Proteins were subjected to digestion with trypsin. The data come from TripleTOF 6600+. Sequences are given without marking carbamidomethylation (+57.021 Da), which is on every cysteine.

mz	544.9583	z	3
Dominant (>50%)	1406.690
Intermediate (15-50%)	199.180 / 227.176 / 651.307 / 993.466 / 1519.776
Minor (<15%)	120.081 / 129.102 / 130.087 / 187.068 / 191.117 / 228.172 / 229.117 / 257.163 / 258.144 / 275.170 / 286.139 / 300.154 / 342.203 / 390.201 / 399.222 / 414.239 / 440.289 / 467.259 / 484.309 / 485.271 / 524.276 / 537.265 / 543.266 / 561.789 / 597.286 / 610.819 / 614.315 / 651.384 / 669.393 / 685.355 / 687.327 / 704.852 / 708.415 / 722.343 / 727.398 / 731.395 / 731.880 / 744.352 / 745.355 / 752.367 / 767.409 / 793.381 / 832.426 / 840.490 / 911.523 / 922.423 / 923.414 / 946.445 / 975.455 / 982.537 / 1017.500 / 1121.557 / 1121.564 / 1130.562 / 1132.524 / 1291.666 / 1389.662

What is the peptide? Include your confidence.
ILDAVKAEAANFDQK, 0.99

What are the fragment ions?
[(120.081, "immonium F"), (129.102, "y1-H2O"), (130.087, "y1-NH3"), (199.180, "a2"), (227.176, "b2"), (228.172, "int VK"), (229.117, "int LD"), (257.163, "y2-H2O"), (258.144, "y2-NH3"), (275.170, "y2"), (286.139, "int DAV"), (300.154, "int LDA"), (342.203, "b3"), (390.201, "y3"), (399.222, "int LDAV"), (537.265, "y4"), (610.819, "y11++"), (651.307, "y5"), (722.343, "y6"), (793.381, "y7"), (840.490, "b8"), (911.523, "b9"), (922.423, "y8"), (975.455, "y9-H2O"), (993.466, "y9"), (1121.557, "y10"), (1291.666, "y12"), (1389.662, "y13-NH3"), (1406.690, "y13"), (1519.776, "y14")]

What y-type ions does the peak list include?
y2, y3, y4, y5, y6, y7, y8, y9, y10, y11, y12, y13 and y14.